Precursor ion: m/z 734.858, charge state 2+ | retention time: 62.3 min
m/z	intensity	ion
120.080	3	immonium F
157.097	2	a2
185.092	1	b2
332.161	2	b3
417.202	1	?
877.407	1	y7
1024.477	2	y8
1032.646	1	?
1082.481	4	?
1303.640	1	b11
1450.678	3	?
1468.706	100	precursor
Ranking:
#1 SPFIFHEKTSEF - high
Mods: none; Bonds covered: 5 of 11; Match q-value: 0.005; From protein: Cationic amino acid transporter 2 (SLC7A2, P52569); Position in protein: 647-658; Organism: Homo sapiens

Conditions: Organism of origin: Homo sapiens. The peptides were measured without protease digestion. Which instrument? Orbitrap Fusion.